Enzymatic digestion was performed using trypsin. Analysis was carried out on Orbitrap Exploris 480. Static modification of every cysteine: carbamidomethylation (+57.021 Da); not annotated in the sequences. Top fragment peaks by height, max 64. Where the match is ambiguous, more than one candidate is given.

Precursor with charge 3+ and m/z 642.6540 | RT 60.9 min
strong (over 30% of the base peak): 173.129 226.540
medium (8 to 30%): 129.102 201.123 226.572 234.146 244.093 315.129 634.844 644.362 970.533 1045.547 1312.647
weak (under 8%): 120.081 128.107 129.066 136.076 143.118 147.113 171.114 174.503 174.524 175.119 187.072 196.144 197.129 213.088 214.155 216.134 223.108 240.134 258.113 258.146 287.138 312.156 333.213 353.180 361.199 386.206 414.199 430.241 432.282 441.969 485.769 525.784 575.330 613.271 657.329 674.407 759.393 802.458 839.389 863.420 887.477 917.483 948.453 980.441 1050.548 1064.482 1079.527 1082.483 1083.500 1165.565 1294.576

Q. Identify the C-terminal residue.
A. Residue: lysine (K).

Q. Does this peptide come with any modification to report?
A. None to report.

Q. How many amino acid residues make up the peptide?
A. Length: 18 residues.

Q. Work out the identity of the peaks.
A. 147.113 = y1 +K | 234.146 = y2 +S | 333.213 = y3 +V | 432.282 = y4 +V | 644.362 = y6 +PD | 759.393 = y7 +D | 887.477 = y8 +K | 1050.548 = y9 +Y | 525.784 = y9++ | 1165.565 = y10 +D | 1312.647 = y11 +F | 863.420 = y16++ | 201.123 = b2 +SL | 258.146 = b3 +G | 129.102 = y1-H2O | 216.134 = y2-H2O | 240.134 = b3-H2O | 173.129 = a2 | 129.066 = internal-GA | 143.118 = internal-LG-CO | 171.114 = internal-LG | 187.072 = internal-AD | 213.088 = internal-DP | 244.093 = internal-GAD | 312.156 = internal-PDV | 315.129 = internal-GADA | 120.081 = immonium F | 136.076 = immonium Y

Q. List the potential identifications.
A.
* SLGADAVFDYKDPDVVSK | 0.99

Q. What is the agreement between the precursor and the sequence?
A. Calculated m/z: 642.6546; error: -0.9 ppm.